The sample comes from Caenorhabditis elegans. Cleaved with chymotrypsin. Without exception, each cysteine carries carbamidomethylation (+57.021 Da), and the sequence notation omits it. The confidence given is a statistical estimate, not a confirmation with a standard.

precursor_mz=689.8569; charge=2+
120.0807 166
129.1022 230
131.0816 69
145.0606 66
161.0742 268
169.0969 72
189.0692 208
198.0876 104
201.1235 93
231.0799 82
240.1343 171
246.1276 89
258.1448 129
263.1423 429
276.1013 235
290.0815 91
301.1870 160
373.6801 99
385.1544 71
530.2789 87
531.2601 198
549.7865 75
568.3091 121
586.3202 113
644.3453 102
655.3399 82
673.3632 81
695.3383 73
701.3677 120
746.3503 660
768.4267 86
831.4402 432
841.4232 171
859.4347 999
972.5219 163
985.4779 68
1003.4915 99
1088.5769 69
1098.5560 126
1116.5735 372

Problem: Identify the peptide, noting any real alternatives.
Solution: GTGLKECIISGML
Estimated confidence: 99%
Other candidates: -

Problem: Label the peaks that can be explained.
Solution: a2 at 131.0816, int. SG at 145.0606, int. GM-CO at 161.0742, int. GM at 189.0692, b3-H2O at 198.0876, int. IS at 201.1235, int. KE-H2O at 240.1343, int. KE at 258.1448, y2 at 263.1423, int. SGM at 276.1013, int. EC at 290.0815, b7^2 at 373.6801, b10^2 at 530.2789, int. LKEC at 531.2601, b11-H2O^2 at 549.7865, b6-H2O at 568.3091, b6 at 586.3202, b7 at 746.3503, a8 at 831.4402, b8-H2O at 841.4232, b8 at 859.4347, b9 at 972.5219, a11 at 1088.5769, b11-H2O at 1098.5560, b11 at 1116.5735

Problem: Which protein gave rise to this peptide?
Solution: Rab GDP dissociation inhibitor (gdi-1, Q2V4S2), residues 11 to 23.

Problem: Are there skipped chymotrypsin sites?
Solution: It contains 1, located after L4.